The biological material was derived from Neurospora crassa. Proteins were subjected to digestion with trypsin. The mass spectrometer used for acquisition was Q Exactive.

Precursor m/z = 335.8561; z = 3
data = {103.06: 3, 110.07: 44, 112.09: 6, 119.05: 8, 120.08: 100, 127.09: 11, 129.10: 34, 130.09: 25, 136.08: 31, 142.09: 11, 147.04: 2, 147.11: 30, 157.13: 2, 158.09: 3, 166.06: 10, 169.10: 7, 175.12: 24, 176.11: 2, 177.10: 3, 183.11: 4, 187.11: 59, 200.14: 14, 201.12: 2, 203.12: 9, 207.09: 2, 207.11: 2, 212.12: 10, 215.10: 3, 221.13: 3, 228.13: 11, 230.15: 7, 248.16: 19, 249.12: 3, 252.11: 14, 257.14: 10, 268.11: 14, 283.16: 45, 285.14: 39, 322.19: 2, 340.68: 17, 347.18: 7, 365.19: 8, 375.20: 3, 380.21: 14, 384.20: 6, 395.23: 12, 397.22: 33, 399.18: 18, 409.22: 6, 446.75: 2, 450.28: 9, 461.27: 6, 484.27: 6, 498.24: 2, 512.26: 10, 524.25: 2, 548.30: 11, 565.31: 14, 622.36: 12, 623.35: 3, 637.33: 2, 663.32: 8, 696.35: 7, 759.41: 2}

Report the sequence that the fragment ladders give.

Neutral mass 1004.546 Da (precursor m/z 335.8561, 3+).

Beginning at water plus a proton (19.018), read the y ions from the C-terminus:
y1 147.11: +128.09 = K
y2 248.16: +101.05 = T
y3 395.23: +147.07 = F
y5 622.36: +227.13 = tentatively A + R, or L/I + N, or Q + V, order unknown
Step from the final y ion to the whole peptide (MH+): 383.19 = a gap, not read here

b series, reading in from the N-terminus, initial value a proton (1.007):
b(n) 384.20: +383.19 = a gap, not read here
b(n) 498.24: +114.04 = N

Between the cleavages of b 498.24 and y 395.23, by the precursor mass: 113.09 = L/I

These singly charged ions give only part of the sequence: (383.19 Da)NLFTK. Read L as L or I.

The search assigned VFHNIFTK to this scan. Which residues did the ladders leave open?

The gap of 383.19 is VFH, calculated 383.196.
The whole peptide comes to 1004.544 Da, against 1004.546 measured.

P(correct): 99%
Peak assignments: 147.11 [y1] | 248.16 [y2] | 395.23 [y3] | 622.36 [y5] | 380.21 [y6++] | 384.20 [b3] | 498.24 [b4] | 129.10 [y1-H2O] | 130.09 [y1-NH3] | 230.15 [y2-H2O] | 365.19 [internal HNI] | 375.20 [internal NIF] | 399.18 [internal FHN] | 512.26 [internal FHNI] | 110.07 [H immonium] | 120.08 [F immonium]